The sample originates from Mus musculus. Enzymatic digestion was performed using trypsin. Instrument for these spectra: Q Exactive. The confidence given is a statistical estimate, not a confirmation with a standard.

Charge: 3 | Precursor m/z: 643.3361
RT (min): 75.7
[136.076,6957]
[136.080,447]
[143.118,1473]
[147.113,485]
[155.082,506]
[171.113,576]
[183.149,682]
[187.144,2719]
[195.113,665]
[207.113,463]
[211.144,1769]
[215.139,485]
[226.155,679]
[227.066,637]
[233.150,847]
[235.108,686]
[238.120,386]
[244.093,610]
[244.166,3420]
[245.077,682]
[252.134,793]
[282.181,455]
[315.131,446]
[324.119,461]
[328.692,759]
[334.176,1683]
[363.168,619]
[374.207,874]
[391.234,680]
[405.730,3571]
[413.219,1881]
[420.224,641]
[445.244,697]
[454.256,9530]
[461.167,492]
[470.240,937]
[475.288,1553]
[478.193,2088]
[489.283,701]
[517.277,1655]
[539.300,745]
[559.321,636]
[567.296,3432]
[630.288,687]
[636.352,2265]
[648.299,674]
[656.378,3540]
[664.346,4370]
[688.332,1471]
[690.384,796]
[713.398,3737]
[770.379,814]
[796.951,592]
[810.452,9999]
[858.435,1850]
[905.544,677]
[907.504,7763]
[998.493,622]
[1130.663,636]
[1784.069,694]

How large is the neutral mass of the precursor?
1926.986 Da = 3 × (m/z − 1.00728).

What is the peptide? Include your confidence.
AVYAQDPLYPPGPPAFPK (0.99)

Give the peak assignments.
810.452 y8; 454.256 y9++; 907.504 y9; 136.076 Y immonium; 713.398 y7; 405.730 y8++; 656.378 y6; 567.296 internal PGPPAF; 244.166 y2; 478.193 internal YAQD; 413.219 internal PPAF; 858.435 b8; 211.144 internal PL; 334.176 b3; 517.277 internal PPGPPA; 143.118 a2; 374.207 y3-NH3; 252.134 internal PPG; 328.692 y6++; 445.244 y4-NH3; 630.288 b6-H2O; 235.108 internal YA; 183.149 internal PL-CO; 391.234 y3; 226.155 y2-H2O; 648.299 b6; 195.113 internal PP; 420.224 internal PGPPA; 559.321 y5; 363.168 internal YAQ; 244.093 internal QD; 171.113 b2; 155.082 internal PG; 147.113 y1; 207.113 internal YA-CO; 315.131 internal AQD